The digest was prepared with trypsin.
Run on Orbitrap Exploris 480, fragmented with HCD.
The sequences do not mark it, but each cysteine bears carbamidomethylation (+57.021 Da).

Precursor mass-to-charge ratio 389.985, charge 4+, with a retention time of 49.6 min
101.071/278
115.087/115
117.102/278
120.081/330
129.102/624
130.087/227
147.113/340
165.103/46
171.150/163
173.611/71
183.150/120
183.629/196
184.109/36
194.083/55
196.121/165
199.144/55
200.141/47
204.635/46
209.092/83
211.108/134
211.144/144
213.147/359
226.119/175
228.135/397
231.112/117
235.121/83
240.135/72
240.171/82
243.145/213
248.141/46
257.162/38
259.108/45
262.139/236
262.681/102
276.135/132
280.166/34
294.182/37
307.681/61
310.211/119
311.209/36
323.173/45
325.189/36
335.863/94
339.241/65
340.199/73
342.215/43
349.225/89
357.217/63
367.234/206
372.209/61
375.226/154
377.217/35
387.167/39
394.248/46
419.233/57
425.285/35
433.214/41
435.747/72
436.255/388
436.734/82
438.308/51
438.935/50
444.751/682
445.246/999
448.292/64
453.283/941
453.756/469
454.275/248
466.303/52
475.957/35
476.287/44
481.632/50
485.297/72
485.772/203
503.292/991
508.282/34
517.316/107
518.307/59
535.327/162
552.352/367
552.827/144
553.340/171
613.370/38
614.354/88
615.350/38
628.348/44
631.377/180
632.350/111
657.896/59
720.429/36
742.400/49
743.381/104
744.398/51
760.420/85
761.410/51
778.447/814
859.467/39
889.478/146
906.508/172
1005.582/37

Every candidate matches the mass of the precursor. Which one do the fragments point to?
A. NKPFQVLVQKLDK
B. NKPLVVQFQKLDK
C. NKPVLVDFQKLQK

Answer: B
Count of matched b and y ions: 9 for A, 18 for B and 12 for C.

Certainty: 99%
Peaks accounted for: y7-NH3 2+ (445.246), y8 2+ (503.292), b4 (453.283), y6 (778.447), y7-H2O 2+ (444.751), y1-H2O (129.102), y7 2+ (453.756), int. VQ (228.135), b4-NH3 (436.255), b5 (552.352), y1 (147.113), immonium F (120.081), immonium Q (101.071), y2 (262.139), y1-NH3 (130.087), b2 (243.145), y5 (631.377), b2-NH3 (226.119), y7 (906.508), int. VV-CO (171.150), b5-NH3 (535.327), y3 (375.226), y7-NH3 (889.478), y9 2+ (552.827), int. PL (211.144), int. QF (276.135), int. PL-CO (183.150), int. PLV (310.211), int. FQKL (517.316), y8 3+ (335.863), y5-NH3 (614.354), b3 (340.199), int. KPL (339.241), y3-H2O (357.217), y5-NH3 2+ (307.681), y11 2+ (657.896), int. VV (199.144), int. KPLV (438.308), y11 3+ (438.935), y12 3+ (481.632), int. VQ-CO (200.141), int. QF-CO (248.141), b3-NH3 (323.173), y5-H2O (613.370), int. QK (257.162), y8 (1005.582), a4 (425.285)